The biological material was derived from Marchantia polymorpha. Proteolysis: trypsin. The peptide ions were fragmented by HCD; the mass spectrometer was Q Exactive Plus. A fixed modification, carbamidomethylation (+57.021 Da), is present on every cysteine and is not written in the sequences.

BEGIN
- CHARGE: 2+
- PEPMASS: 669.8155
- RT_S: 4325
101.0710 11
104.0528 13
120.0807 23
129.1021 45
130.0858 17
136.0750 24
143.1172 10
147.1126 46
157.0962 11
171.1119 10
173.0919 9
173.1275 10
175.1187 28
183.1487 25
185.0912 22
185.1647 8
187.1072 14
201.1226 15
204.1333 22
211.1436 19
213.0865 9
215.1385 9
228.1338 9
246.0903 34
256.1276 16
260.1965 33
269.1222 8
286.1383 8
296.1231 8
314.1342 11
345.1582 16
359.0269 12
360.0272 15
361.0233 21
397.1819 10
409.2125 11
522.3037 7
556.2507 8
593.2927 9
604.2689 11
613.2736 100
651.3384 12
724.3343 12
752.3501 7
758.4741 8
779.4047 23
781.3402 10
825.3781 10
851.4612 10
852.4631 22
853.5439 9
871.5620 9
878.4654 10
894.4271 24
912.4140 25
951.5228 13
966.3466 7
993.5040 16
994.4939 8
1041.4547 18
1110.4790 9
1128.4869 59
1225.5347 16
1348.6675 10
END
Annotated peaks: [(147.1126, "y1+"), (260.1965, "y2+"), (593.2927, "y5+"), (724.3343, "y6+"), (825.3781, "y7+"), (912.4140, "y8+"), (1041.4547, "y9+"), (1128.4869, "y10+"), (1225.5347, "y11+"), (613.2736, "y11++"), (211.1436, "b2+"), (129.1021, "y1-H2O+"), (130.0858, "y1-NH3+"), (1110.4790, "y10-H2O+"), (604.2689, "y11-H2O++"), (183.1487, "a2+"), (296.1231, "internal PSE-H2O"), (314.1342, "internal PSE"), (104.0528, "immonium M")]
Shortlist: {"LPSESTMMSDLK": 0.99}
Modified residues: none; Formula: C55H95N13O21S2; Precursor error: -3.2 ppm; Bond coverage: 9 of 11; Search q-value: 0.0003; Neutral mass: 1337.616 Da